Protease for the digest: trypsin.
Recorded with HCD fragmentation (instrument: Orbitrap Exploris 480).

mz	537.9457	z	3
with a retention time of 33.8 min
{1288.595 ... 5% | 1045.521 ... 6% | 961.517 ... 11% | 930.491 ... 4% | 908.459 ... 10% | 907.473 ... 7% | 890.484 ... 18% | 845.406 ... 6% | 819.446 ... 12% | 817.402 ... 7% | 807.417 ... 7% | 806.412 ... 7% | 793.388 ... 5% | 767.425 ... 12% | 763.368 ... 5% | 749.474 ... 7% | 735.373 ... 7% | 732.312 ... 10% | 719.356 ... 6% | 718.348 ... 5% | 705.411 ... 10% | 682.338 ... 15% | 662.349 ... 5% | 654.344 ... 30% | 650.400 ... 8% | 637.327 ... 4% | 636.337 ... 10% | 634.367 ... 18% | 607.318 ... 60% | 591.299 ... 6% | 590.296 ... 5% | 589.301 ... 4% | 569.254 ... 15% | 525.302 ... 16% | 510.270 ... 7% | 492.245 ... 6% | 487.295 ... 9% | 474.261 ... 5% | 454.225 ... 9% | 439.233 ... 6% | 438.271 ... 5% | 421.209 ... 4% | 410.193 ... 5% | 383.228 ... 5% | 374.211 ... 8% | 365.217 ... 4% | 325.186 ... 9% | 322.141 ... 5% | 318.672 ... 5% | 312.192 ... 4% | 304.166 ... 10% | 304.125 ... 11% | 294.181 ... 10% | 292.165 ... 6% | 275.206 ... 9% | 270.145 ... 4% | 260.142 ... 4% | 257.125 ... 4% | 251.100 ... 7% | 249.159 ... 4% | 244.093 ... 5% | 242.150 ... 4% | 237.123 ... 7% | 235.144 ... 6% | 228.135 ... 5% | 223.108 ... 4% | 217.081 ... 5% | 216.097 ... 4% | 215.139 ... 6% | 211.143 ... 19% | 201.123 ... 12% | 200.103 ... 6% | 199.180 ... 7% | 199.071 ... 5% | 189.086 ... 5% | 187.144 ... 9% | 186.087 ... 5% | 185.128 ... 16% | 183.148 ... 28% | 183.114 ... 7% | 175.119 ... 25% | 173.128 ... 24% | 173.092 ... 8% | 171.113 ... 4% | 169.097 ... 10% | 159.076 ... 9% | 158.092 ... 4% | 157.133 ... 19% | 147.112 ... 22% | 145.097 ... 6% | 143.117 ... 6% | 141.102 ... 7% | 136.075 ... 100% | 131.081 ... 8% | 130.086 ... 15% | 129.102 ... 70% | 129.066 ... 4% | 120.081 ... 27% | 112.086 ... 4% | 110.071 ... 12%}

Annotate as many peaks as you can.
147.11 -> y1, 275.21 -> y2, 525.30 -> y4, 654.34 -> y5, 767.43 -> y6, 930.49 -> y7, 1045.52 -> y8, 1288.60 -> y10, 211.14 -> b2, 438.27 -> b4, 682.34 -> b6, 845.41 -> b7, 129.10 -> y1-H2O, 130.09 -> y1-NH3, 636.34 -> y5-H2O, 637.33 -> y5-NH3, 318.67 -> y5-H2O++, 183.15 -> a2, 817.40 -> a7, 325.19 -> int PLN, 454.23 -> int PLNE, 569.25 -> int PLNED, 136.08 -> imm(Y)

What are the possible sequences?
LPLNEDYIESYKK
Posterior probability: 99%
Likely co-fragmented peptide: ASYVAPLTAQPATYR/3 at m/z 536.95, with 159.08 -> b2, 175.12 -> y1, 322.14 -> b3, 421.21 -> b4, 492.25 -> b5, 510.27 -> y4, 589.30 -> b6, 607.32 -> y5, 735.37 -> y6, 806.41 -> y7